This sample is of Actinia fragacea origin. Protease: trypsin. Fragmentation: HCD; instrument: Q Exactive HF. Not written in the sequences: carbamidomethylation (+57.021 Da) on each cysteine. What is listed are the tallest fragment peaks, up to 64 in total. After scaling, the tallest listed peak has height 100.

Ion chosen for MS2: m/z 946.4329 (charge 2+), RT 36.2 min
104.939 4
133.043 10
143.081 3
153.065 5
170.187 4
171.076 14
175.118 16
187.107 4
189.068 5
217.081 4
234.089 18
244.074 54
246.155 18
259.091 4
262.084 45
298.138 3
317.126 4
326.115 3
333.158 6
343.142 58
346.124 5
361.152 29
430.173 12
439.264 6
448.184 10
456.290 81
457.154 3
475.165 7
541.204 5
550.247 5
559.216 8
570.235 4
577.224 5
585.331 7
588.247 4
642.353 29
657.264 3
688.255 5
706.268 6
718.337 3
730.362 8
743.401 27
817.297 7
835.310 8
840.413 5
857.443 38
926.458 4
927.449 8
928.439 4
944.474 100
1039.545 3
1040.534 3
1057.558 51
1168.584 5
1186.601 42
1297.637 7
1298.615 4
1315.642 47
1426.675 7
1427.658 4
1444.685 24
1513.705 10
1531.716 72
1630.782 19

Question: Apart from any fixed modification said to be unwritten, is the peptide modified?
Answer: No modification to report.

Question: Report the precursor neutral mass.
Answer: Take the m/z, subtract 1.00728, multiply what remains by 2, and you get 1890.851 Da.

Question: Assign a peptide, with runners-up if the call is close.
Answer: CTVSEEELSNTGEPIAR (secure)

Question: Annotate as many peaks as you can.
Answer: 175.118 = y1; 246.155 = y2; 456.290 = y4; 585.331 = y5; 642.353 = y6; 743.401 = y7; 857.443 = y8; 944.474 = y9; 1057.558 = y10; 1186.601 = y11; 1315.642 = y12; 1444.685 = y13; 1531.716 = y14; 1630.782 = y15; 262.084 = b2; 361.152 = b3; 448.184 = b4; 577.224 = b5; 706.268 = b6; 835.310 = b7; 439.264 = y4-NH3; 840.413 = y8-NH3; 926.458 = y9-H2O; 927.449 = y9-NH3; 1039.545 = y10-H2O; 1040.534 = y10-NH3; 1168.584 = y11-H2O; 1297.637 = y12-H2O; 1298.615 = y12-NH3; 1426.675 = y13-H2O; 1427.658 = y13-NH3; 1513.705 = y14-H2O; 244.074 = b2-H2O; 343.142 = b3-H2O; 430.173 = b4-H2O; 559.216 = b5-H2O; 688.255 = b6-H2O; 817.297 = b7-H2O; 133.043 = a1; 234.089 = a2; 333.158 = a3; 187.107 = int(VS); 217.081 = int(SE); 259.091 = int(EE); 346.124 = int(SEE); 475.165 = int(SEEE)

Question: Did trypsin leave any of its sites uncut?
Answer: It has none.